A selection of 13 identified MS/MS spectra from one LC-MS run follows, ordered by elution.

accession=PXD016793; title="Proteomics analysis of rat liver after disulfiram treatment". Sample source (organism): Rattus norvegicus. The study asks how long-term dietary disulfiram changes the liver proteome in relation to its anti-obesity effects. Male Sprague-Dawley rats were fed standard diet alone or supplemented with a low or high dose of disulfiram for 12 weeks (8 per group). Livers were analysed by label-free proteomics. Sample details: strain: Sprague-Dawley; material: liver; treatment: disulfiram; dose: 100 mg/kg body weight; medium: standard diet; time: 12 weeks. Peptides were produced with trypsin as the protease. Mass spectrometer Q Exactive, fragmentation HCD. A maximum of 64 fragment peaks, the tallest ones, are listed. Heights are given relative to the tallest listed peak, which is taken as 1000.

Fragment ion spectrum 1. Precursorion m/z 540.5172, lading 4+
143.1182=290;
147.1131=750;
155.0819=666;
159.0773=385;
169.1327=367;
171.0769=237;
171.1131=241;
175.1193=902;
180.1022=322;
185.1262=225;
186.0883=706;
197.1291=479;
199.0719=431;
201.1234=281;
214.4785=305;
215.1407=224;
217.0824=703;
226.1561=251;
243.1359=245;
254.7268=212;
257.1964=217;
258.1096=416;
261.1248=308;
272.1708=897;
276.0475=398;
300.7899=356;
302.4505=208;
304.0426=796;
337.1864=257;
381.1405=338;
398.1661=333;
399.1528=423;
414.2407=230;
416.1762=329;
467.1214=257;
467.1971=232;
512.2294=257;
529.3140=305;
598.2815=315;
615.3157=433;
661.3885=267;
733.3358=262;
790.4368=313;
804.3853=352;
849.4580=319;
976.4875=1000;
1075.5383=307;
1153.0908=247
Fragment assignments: 147.1131: y1 +K, 661.3885: y5, 790.4368: y6 +E, 976.4875: y8 +GE, 615.3157: y11^2 +GPV, 258.1096: b2 +QE, 416.1762: b4 +TG, 257.1964: y2-H2O, 398.1661: b4-H2O, 399.1528: b4-NH3, 512.2294: b5-NH3, 598.2815: b6-H2O
Candidates:
1) QETGISEGQGPVGEEEEKKK (0.90)

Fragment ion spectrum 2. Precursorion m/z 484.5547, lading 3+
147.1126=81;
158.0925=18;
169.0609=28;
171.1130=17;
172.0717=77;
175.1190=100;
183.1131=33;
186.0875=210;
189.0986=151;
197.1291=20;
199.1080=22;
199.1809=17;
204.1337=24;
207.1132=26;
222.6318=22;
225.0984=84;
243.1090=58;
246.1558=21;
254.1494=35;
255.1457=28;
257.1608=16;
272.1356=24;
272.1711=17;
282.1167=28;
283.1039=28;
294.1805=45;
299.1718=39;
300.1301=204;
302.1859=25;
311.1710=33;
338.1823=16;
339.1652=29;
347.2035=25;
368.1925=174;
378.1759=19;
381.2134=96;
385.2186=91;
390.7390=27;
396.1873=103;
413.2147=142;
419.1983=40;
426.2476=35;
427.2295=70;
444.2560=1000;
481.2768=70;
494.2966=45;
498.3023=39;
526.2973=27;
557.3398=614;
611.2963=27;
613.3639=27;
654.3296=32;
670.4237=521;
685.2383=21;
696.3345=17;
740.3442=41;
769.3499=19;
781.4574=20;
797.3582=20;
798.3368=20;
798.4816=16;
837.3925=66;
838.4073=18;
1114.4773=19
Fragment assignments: 147.1126: y1 +K, 294.1805: y2 +F, 381.2134: y3 +S, 494.2966: y4 +L, 654.3296: y5 +C(+57.02), 769.3499: y6 +D, 1114.4773: y9 +SEE, 338.1823: b3 +ISH, 798.3368: b7, 183.1131: b2-H2O
Candidates:
1) ISHSEEDC(+57.02)LSFK (0.90)

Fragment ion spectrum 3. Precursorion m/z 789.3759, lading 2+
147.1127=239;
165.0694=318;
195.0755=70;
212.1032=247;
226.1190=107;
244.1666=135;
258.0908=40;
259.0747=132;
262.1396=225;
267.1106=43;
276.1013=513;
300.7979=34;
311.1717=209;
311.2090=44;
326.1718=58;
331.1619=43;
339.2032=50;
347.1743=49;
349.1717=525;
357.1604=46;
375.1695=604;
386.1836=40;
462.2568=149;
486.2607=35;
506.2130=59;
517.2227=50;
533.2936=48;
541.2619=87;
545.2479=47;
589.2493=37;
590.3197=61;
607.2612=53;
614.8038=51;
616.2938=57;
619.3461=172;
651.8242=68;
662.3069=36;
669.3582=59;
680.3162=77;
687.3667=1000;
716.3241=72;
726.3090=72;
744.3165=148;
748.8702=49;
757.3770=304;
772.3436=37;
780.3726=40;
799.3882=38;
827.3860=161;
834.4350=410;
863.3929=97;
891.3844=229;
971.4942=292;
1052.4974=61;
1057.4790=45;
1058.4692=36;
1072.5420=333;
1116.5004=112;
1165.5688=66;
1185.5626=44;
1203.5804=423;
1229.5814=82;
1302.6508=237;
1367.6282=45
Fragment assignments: 147.1127: y1 +K, 262.1396: y2 +D, 349.1717: y3 +S, 462.2568: y4 +I, 533.2936: y5 +A, 590.3197: y6 +G, 687.3667: y7 +P, 834.4350: y8 +F, 971.4942: y9 +H, 1072.5420: y10 +T, 1203.5804: y11 +M, 1302.6508: y12 +V, 651.8242: y12^2, 276.1013: b2 +M(+15.99)Q, 375.1695: b3 +V, 506.2130: b4 +M, 607.2612: b5 +T, 744.3165: b6 +H, 891.3844: b7 +F, 1116.5004: b10 +PGA, 1229.5814: b11 +I, 716.3241: b13^2 +SD, 331.1619: y3-H2O, 669.3582: y7-H2O, 1185.5626: y11-H2O, 212.1032: b2-CH4SO, 258.0908: b2-H2O, 259.0747: b2-NH3, 311.1717: b3-CH4SO, 357.1604: b3-H2O, 589.2493: b5-H2O, 680.3162: b6-CH4SO, 726.3090: b6-H2O, 827.3860: b7-CH4SO, 1052.4974: b10-CH4SO, 347.1743: a3, 863.3929: a7, 757.3770: p-CH4SO^2, 780.3726: p-H2O^2, 226.1190: internal PGA, 339.2032: internal PGAI, 386.1836: internal THF, 517.2227: internal MTHF, 541.2619: internal PGAISD
Candidates:
1) M(+15.99)QVMTHFPGAISDK (0.99)

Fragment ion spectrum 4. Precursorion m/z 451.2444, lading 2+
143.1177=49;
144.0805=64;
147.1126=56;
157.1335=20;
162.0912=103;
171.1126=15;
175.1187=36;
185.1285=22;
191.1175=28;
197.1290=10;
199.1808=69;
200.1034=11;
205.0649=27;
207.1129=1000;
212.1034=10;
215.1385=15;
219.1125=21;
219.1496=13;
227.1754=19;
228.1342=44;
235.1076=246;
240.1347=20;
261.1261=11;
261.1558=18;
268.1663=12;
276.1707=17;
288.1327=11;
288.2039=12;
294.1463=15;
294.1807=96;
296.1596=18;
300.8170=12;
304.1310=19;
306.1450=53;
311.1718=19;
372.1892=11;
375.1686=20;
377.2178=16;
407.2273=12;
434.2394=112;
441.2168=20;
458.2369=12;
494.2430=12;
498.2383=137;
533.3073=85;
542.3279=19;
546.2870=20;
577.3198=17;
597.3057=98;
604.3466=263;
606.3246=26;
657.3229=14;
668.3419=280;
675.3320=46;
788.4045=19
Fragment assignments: 147.1126: y1 +K, 294.1463: y2 +M(+15.99), 407.2273: y3 +L, 606.3246: y5 +AQ, 296.1596: b3 +(-17.03)-QAI, 542.3279: y5-CH4SO, 268.1663: a3
Candidates:
1) (-17.03)-QAIAQLM(+15.99)K (0.90)
Further peaks fit a co-eluting peptide: SFAVGM(+15.99)FK/2 at m/z 451.73, with 235.1076: b2, 294.1807: y2, 306.1450: b3, 441.2168: y3, 498.2383: y4, 597.3057: y5, 668.3419: y6

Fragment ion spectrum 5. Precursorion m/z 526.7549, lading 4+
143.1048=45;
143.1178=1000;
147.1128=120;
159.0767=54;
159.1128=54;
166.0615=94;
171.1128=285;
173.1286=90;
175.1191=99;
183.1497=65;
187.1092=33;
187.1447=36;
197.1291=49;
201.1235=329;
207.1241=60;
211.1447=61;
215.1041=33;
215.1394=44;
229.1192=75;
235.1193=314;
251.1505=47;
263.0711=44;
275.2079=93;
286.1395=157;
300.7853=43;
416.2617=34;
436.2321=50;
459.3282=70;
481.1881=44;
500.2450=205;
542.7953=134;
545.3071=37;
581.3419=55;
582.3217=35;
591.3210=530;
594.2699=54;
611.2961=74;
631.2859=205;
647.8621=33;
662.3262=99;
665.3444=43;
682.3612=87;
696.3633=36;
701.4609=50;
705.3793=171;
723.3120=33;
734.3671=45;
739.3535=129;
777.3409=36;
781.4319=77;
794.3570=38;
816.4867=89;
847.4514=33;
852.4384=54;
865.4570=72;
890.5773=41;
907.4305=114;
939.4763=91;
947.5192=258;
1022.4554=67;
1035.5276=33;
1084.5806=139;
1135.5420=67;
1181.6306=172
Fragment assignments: 175.1191: y1 +R, 416.2617: y3 +IQ, 545.3071: y4 +E, 682.3612: y5 +H, 781.4319: y6 +V, 500.2450: b4, 631.2859: b5 +M, 665.3444: y5-NH3
Candidates:
1) DRLDMPYM(+15.99)DAVVHEIQR (0.90)
Further peaks fit a co-eluting peptide: AVDIPHMDIEALKK/3 at m/z 527.29, with 147.1128: y1, 171.1128: b2, 275.2079: y2, 286.1395: b3, 459.3282: y4, 701.4609: y6, 816.4867: y7, 947.5192: y8, 1084.5806: y9, 1181.6306: y10

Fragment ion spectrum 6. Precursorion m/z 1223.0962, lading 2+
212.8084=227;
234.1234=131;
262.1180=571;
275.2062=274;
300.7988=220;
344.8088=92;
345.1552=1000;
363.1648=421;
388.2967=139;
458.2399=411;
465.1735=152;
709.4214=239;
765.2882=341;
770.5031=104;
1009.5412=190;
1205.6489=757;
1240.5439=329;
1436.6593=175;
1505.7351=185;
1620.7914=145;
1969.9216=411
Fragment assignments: 275.2062: y2 +KK, 388.2967: y3 +I, 709.4214: y6 +SSF, 1009.5412: y10, 1205.6489: y12 +PV, 1620.7914: y15 +DNW, 1969.9216: y18 +PDH, 262.1180: b2 +NF, 363.1648: b3 +T, 1240.5439: b10, 1436.6593: b12 +PV, 345.1552: b3-H2O, 458.2399: b4-H2O, 234.1234: a2, 465.1735: internal PDHD, 765.2882: internal PDHDNW
Candidates:
1) NFTIPDHDNWPVGAGDSSFIKK (0.90)

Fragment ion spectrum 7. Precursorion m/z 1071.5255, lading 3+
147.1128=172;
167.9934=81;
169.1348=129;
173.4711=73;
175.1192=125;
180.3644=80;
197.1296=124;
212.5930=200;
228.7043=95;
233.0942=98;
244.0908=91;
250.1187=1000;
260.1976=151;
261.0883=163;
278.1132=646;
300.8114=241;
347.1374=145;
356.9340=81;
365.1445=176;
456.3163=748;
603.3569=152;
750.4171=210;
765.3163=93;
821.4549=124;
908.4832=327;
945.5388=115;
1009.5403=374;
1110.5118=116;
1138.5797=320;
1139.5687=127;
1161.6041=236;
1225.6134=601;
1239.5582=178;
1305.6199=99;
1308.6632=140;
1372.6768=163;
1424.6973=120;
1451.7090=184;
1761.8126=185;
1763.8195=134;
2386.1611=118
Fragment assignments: 147.1128: y1 +K, 260.1976: y2 +L, 456.3163: y4 +PV, 603.3569: y5 +M(+15.99), 750.4171: y6 +F, 821.4549: y7 +A, 908.4832: y8 +S, 1009.5403: y9 +T, 1138.5797: y10 +E, 1225.6134: y11 +S, 1372.6768: y12 +F, 1761.8126: y16, 1424.6973: y26^2, 278.1132: b2 +NY, 365.1445: b3 +S, 1239.5582: b11, 1451.7090: b13 +IV, 1305.6199: b24^2, 945.5388: y9-CH4SO, 1161.6041: y11-CH4SO, 261.0883: b2-NH3, 347.1374: b3-H2O, 250.1187: a2, 169.1348: internal PV-CO, 197.1296: internal PV
Candidates:
1) NYSEGLTVHTHIVSTSNFSETSAFM(+15.99)PVLK (0.99)

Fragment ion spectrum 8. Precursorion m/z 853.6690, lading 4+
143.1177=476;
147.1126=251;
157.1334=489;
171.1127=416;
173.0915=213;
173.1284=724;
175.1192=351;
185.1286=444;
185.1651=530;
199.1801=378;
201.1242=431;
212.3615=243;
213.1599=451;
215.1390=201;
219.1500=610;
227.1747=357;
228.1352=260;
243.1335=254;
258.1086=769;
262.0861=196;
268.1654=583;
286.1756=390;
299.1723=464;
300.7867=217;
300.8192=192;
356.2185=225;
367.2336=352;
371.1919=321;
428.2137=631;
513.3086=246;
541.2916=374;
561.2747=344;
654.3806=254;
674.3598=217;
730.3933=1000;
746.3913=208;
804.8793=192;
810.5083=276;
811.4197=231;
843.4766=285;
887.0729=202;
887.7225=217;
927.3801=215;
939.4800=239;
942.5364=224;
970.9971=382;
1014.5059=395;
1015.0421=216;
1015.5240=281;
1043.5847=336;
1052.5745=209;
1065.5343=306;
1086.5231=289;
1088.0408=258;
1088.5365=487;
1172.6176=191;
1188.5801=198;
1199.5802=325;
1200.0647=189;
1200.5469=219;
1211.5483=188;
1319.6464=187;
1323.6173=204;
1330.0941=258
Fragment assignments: 147.1126: y1 +K, 561.2747: y5, 674.3598: y6 +I, 811.4197: y7 +H, 939.4800: y8 +Q, 1330.0941: y23^2, 887.0729: y23^3, 171.1127: b2 +AV, 299.1723: b3 +Q, 428.2137: b4 +E, 541.2916: b5 +L, 654.3806: b6 +L, 143.1177: a2, 356.2185: internal ELL, 371.1919: internal QEL
Candidates:
1) AVQELLVTC(+57.02)GEDTADRPEMPIFQHIGYGHK (0.90)

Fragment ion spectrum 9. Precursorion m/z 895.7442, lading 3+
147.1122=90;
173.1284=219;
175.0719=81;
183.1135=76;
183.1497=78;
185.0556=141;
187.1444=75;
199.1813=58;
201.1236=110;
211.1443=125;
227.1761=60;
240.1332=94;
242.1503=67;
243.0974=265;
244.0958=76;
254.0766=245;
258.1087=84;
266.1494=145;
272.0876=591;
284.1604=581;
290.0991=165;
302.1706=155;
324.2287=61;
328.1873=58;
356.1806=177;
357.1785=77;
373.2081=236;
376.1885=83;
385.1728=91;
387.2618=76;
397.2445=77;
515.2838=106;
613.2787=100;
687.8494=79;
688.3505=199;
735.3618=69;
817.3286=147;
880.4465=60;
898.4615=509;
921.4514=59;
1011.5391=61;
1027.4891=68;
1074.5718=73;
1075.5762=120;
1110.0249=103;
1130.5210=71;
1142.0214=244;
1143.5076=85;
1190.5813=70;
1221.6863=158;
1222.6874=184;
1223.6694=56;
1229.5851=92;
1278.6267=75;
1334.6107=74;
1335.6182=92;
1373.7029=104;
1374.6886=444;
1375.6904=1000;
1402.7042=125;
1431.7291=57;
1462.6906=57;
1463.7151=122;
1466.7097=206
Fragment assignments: 147.1122: y1 +K, 373.2081: y3 +PE, 735.3618: y6 +SM(+15.99)K, 921.4514: y7 +W, 1466.7097: y12, 880.4465: y15^2 +GVH, 1027.4891: y17^2 +YM, 1142.0214: y20^2 +GGD, 290.0991: b3 +DSS, 356.1806: y3-NH3, 242.1503: y4-H2O^2, 1110.0249: y20-CH4SO^2, 185.0556: b2-H2O, 272.0876: b3-H2O, 385.1728: b4-H2O, 175.0719: a2
Candidates:
1) DSSLGGDYMGVHPMGLFWSM(+15.99)KPEK (0.90)

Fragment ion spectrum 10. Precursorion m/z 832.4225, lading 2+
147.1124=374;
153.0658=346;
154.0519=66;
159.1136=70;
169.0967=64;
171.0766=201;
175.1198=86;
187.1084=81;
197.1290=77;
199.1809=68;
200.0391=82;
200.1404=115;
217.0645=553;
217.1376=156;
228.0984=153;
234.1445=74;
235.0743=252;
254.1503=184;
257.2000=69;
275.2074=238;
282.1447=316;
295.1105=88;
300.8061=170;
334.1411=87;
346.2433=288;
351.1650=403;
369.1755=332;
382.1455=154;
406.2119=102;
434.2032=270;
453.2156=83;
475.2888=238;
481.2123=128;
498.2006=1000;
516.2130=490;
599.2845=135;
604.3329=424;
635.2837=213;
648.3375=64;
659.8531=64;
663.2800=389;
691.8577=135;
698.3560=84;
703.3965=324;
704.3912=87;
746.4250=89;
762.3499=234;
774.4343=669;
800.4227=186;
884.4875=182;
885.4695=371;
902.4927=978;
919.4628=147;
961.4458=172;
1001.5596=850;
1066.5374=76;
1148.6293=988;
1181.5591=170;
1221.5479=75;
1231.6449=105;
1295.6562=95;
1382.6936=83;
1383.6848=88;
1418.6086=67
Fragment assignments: 147.1124: y1 +K, 275.2074: y2 +K, 346.2433: y3 +A, 475.2888: y4 +E, 604.3329: y5 +E, 703.3965: y6 +V, 774.4343: y7 +A, 902.4927: y8 +Q, 1001.5596: y9 +V, 1148.6293: y10 +F, 1295.6562: y11 +M(+15.99), 648.3375: y11^2, 1382.6936: y12 +S, 691.8577: y12^2, 282.1447: b3 +(-17.03)-QAV, 369.1755: b4 +S, 516.2130: b5 +M(+15.99), 663.2800: b6 +F, 762.3499: b7 +V, 961.4458: b9 +QA, 884.4875: y8-H2O, 885.4695: y8-NH3, 659.8531: y12-CH4SO^2, 351.1650: b4-H2O, 498.2006: b5-H2O, 599.2845: b6-CH4SO, 254.1503: a3, 635.2837: a6, 800.4227: p-CH4SO^2, 159.1136: internal VS-CO, 169.0967: internal VS-H2O, 187.1084: internal VS, 200.1404: internal AK, 217.0645: internal SM(+15.99)-H2O, 235.0743: internal SM(+15.99), 295.1105: internal M(+15.99)F, 334.1411: internal VSM(+15.99), 382.1455: internal SM(+15.99)F, 481.2123: internal VSM(+15.99)F
Candidates:
1) (-17.03)-QAVSM(+15.99)FVQAVEEAKK (0.99)

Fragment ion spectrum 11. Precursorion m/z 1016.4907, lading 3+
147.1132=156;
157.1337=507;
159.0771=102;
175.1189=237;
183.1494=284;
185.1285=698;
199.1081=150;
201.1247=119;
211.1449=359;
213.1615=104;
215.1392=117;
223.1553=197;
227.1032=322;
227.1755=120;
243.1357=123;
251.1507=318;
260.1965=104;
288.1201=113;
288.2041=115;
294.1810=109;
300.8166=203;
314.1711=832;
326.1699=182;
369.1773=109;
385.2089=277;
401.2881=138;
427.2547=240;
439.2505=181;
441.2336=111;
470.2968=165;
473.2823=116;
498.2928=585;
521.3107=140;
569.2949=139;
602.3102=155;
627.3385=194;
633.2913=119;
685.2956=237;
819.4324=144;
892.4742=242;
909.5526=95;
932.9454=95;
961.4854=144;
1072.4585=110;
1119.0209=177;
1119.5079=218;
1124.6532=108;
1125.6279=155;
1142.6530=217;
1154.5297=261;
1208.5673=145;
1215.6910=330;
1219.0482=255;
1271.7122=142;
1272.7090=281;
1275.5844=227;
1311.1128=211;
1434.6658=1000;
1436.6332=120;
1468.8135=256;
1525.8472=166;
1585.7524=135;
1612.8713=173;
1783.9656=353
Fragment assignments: 147.1132: y1 +K, 294.1810: y2 +F, 521.3107: y4 +NL, 932.9454: y15^2, 1119.0209: y19^2, 1154.5297: y20^2 +A, 1219.0482: y21^2 +E, 1275.5844: y22^2 +I, 1311.1128: y23^2 +A, 185.1285: b2 +AL, 314.1711: b3 +E, 427.2547: b4 +L, 498.2928: b5 +A, 157.1337: a2, 470.2968: a5, 385.2089: internal AIEA
Candidates:
1) ALELAIEAGAEDVREAEDEEEEKNLFK (0.90)

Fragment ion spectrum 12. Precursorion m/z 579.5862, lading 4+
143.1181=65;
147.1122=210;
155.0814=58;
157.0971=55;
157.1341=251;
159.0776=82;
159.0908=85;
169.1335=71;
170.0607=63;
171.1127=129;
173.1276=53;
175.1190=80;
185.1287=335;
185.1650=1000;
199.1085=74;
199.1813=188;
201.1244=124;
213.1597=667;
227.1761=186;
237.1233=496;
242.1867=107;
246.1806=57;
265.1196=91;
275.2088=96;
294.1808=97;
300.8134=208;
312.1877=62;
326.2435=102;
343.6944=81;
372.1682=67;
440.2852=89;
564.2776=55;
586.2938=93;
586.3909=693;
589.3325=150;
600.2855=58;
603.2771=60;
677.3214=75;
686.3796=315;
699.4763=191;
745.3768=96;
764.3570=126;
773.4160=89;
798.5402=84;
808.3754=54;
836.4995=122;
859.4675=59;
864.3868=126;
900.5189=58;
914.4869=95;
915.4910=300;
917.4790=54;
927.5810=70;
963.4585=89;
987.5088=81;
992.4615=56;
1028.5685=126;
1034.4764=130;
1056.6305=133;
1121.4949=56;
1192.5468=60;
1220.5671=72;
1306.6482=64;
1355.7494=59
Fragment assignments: 147.1122: y1 +K, 275.2088: y2 +K, 586.3909: y5 +PTL, 699.4763: y6 +L, 798.5402: y7 +V, 927.5810: y8 +E, 1056.6305: y9 +E, 213.1597: b2 +VL, 326.2435: b3 +L, 859.4675: y15-NH3^2, 185.1650: a2, 440.2852: internal PTLK, 677.3214: internal PELHEA
Candidates:
1) VLLASPELHEAVEEVLPTLKK (0.90)

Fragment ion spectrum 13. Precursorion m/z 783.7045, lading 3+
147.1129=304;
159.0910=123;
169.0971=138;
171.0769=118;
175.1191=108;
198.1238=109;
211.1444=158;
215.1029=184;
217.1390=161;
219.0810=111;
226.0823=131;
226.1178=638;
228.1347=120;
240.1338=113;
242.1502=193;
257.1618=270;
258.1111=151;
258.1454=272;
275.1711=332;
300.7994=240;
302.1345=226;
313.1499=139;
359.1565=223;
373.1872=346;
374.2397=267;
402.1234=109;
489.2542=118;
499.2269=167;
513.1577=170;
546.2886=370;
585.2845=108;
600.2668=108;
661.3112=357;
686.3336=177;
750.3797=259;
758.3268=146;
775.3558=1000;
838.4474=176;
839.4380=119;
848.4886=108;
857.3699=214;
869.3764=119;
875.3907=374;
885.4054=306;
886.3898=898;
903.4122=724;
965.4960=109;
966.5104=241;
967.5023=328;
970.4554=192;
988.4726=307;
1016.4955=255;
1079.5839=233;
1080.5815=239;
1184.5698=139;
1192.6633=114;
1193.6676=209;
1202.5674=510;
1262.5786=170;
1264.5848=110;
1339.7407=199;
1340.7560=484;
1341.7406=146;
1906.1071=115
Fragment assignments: 147.1129: y1 +K, 275.1711: y2 +Q, 374.2397: y3 +V, 546.2886: y5 +GD, 661.3112: y6 +D, 775.3558: y7 +N, 903.4122: y8 +Q, 1016.4955: y9 +I, 1262.5786: y11 +DM, 875.3907: b8, 988.4726: b9 +I, 1202.5674: b11 +VD, 257.1618: y2-H2O, 258.1454: y2-NH3, 758.3268: y7-NH3, 885.4054: y8-H2O, 886.3898: y8-NH3, 313.1499: b4-H2O, 499.2269: b5-H2O, 857.3699: b8-H2O, 970.4554: b9-H2O, 1184.5698: b11-H2O, 215.1029: internal VD, 228.1347: internal VQ, 242.1502: internal IQ, 359.1565: internal TQE, 373.1872: internal MIQ, 402.1234: internal NDGD, 159.0910: imm(W)
Candidates:
1) AGTTWTQEIVDMIQNDGDVQK (0.99)